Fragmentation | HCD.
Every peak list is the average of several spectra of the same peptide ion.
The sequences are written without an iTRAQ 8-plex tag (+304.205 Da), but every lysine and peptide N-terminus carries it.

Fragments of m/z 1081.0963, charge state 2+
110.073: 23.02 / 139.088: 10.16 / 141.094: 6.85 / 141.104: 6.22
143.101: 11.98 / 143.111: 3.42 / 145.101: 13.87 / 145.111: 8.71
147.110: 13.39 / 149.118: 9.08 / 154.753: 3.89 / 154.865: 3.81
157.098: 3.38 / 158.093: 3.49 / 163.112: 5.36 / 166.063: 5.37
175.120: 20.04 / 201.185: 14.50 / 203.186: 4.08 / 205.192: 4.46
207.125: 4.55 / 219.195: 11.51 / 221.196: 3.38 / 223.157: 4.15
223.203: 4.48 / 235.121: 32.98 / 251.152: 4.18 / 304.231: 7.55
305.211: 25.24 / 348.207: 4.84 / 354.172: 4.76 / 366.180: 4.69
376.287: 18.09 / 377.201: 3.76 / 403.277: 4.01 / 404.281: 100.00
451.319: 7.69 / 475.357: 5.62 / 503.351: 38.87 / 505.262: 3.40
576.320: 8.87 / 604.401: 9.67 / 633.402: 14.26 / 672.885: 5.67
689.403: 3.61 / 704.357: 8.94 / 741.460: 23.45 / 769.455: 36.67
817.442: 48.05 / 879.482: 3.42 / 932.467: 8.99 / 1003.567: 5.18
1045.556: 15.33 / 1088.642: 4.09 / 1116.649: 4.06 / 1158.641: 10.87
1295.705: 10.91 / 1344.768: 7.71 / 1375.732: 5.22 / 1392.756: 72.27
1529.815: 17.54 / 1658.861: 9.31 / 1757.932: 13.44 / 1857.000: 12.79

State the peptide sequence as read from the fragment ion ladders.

A neutral mass of 2160.178 Da follows from the precursor at m/z 1081.0963 with charge 2+.

For the y series, read from the C-terminus and start from water plus a proton (19.018):
y1 175.120: +156.102 = R
y3 377.201: +202.081 = a gap that could be A + M, or C + V, or T + T
y4 505.262: +128.061 = Q
y6 704.357: +199.095 = a gap that could be A + Q
y7 817.442: +113.085 = L/I
y8 932.467: +115.025 = D
y9 1045.556: +113.089 = L/I
y10 1158.641: +113.085 = L/I
y11 1295.705: +137.064 = H
y12 1392.756: +97.051 = P
y13 1529.815: +137.059 = H
y14 1658.861: +129.046 = E
y15 1757.932: +99.071 = V
Final y -> MH+: 403.25 = V with the terminal +304.21

b series, N-terminal end first, starting from the mass of a proton (1.007):
b1 404.281: +403.274 = V with the terminal +304.21
b2 503.351: +99.070 = V
b4 769.455: +266.104 = a gap that could be E + H
b6 1003.567: +234.112 = a gap that could be A + Y, or F + S, or H + P
b7 1116.649: +113.082 = L/I
b9 1344.768: +228.119 = a gap that could be D + L/I, or E + V

These steps get as far as VVEHPHLLDL(199.095 Da)Q(202.081 Da)R, leaving the gaps open. L is written for L/I.

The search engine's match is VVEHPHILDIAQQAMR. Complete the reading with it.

- AQ: calculated 199.096, observed 199.095
- AM: calculated 202.078, observed 202.081
Its calculated mass is 2160.178 Da, and the precursor gives 2160.178.

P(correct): 99%
Assignments: {"110.07": "immonium H", "158.09": "y1-NH3", "175.12": "y1", "207.13": "int. HP-CO", "223.16": "int. HI-CO", "235.12": "int. HP", "251.15": "int. HI", "305.21": "whole tag", "348.21": "int. PHI", "366.18": "int. VEH", "376.29": "a1", "377.20": "y3", "404.28": "b1", "475.36": "a2", "503.35": "b2", "505.26": "y4", "576.32": "int. PHILD", "604.40": "a3", "672.89": "b9^2", "689.40": "int. PHILDI", "704.36": "y6", "741.46": "a4", "769.46": "b4", "817.44": "y7", "879.48": "y15^2", "932.47": "y8", "1003.57": "b6", "1045.56": "y9", "1116.65": "b7", "1158.64": "y10", "1295.71": "y11", "1344.77": "b9", "1375.73": "y12-NH3", "1392.76": "y12", "1529.82": "y13", "1658.86": "y14", "1757.93": "y15"}